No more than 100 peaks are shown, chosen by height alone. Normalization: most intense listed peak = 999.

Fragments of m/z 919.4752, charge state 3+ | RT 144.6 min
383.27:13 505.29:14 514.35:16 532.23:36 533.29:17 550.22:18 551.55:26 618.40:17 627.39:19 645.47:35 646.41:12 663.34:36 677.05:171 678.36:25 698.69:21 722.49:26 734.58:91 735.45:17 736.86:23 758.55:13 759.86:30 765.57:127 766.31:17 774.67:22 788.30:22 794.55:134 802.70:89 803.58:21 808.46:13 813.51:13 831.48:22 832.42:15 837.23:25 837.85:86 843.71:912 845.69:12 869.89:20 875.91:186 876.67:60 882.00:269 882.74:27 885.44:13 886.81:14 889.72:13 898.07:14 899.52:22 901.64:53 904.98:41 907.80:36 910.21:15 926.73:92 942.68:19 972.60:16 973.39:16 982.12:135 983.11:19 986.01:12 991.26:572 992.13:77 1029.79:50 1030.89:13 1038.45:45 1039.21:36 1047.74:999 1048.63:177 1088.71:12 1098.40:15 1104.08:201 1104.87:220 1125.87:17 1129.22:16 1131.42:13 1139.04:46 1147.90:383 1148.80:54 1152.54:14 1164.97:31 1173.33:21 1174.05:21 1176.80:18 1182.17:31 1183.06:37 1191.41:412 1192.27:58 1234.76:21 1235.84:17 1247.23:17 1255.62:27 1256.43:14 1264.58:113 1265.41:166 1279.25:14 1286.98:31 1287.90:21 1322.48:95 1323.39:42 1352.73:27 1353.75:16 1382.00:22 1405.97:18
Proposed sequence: IDFSSILETFK[+8.0142]DSLSQEQEVTR[+10.0083]R[+10.0083]
Assignment confidence: 99%
PTMs: a heavy SILAC label on K11, a heavy SILAC label on R22 and a heavy SILAC label on R23
Molecular formula: C100[13C]18H190N22[15N]10O42
Monoisotopic mass: 2755.4023 Da
Matched intensity: 63%
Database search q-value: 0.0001
Protein: Bacterial non-heme ferritin (ftnA, Q99SZ3)
Organism: Staphylococcus aureus
Precursor neutral mass: 2755.404 Da
Marked peaks:
532.23: b5-H2O
533.29: b5-H2O iso1
551.55: y4
677.05: y11++
734.58: y12++
765.57: y19+++
802.70: y13++
843.71: y21+++
875.91: y14++
882.00: y22+++
926.73: y15++
982.12: y16-H2O++
991.26: y16++
1047.74: y17++
1147.90: y19++
1191.41: y20++
1264.58: y21++
1322.48: y22++
1352.73: y11
1353.75: y11 iso1

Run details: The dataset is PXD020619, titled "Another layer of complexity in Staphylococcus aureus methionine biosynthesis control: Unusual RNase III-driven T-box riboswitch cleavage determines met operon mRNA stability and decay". Species of origin: Staphylococcus aureus subsp. aureus str. Newman. Protease for the digest: trypsin. Fragmentation: CID. Expect fragment mass errors of up to 0.5 m/z.